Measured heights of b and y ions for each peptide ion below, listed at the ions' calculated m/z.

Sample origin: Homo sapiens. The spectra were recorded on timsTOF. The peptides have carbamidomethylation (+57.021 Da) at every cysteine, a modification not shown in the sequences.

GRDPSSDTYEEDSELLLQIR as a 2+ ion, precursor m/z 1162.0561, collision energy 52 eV
329.16|999 = b3
755.51|780 = y6
884.56|616 = y7
971.59|178 = y8
1108.45|630 = b10
1344.70|465 = y11
1507.76|780 = y12

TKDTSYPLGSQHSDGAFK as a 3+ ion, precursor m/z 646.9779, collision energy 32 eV
537.27|999 = y5
622.31|615 = y12 2+
624.30|724 = y6
703.84|417 = y13 2+
747.35|845 = y14 2+
761.36|692 = y7
797.88|823 = y15 2+
855.39|801 = y16 2+
1033.47|362 = y10
1243.61|241 = y12

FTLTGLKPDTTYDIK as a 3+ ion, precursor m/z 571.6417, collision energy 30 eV
375.22|999 = y3
476.73|593 = y8 2+
538.29|593 = y4
625.83|736 = y11 2+
639.33|494 = y5
676.36|801 = y12 2+
727.36|812 = b13 2+
732.90|263 = y13 2+
783.42|977 = y14 2+
783.91|230 = b14 2+
855.41|461 = y7
952.46|900 = y8
1080.56|406 = y9
1250.66|746 = y11

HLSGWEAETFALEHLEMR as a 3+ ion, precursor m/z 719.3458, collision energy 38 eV
251.15|372 = b2
306.16|317 = y2
435.20|317 = y3
455.71|458 = b8 2+
499.76|509 = y8 2+
506.23|302 = b9 2+
548.29|474 = y4
581.28|325 = b5
615.28|184 = b11 2+
623.82|255 = y10 2+
685.35|235 = y5
688.34|196 = y11 2+
710.33|317 = b6
723.86|247 = y12 2+
781.36|635 = b7
788.38|90 = y13 2+
804.88|368 = b14 2+
814.39|999 = y6
881.42|215 = y14 2+
909.93|239 = y15 2+
910.41|337 = b8
927.47|235 = y7
953.44|603 = y16 2+
998.51|192 = y8
1009.99|86 = y17 2+
1011.45|243 = b9
1145.58|129 = y9
1229.56|82 = b11
1246.62|78 = y10
1342.64|78 = b12
1375.67|239 = y11

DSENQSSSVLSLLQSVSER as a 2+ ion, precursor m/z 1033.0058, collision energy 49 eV
304.16|487 = y2
391.19|529 = y3
446.15|579 = b4
574.21|428 = b5
577.29|680 = y5
705.35|999 = y6
748.27|403 = b7
818.44|252 = y7
931.52|344 = y8
934.37|327 = b9
1018.55|118 = y9
1131.64|101 = y10
1134.49|260 = b11
1230.71|395 = y11
1404.77|101 = y13

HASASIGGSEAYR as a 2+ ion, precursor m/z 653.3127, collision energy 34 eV
209.10|405 = b2
296.14|448 = b3
409.22|508 = y3
538.26|655 = y4
567.29|698 = b6
625.29|293 = y5
739.34|939 = y7
768.36|775 = b9
939.45|999 = y9
968.44|233 = b11
1010.49|689 = y10
1097.52|491 = y11
1168.56|215 = y12

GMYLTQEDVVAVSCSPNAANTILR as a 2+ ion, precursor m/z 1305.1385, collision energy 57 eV
352.13|999 = b3
465.22|458 = b4
694.32|777 = b6
758.45|694 = y7
823.37|611 = b7
969.55|125 = y9
1037.46|583 = b9
1056.58|416 = y10
1136.53|361 = b10
1303.64|680 = y12
1306.63|624 = b12
1402.71|416 = y13

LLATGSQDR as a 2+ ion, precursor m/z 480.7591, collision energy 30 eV
505.24|427 = y4
562.26|572 = y5
663.31|781 = y6
734.34|999 = y7
786.40|548 = b8
847.43|274 = y8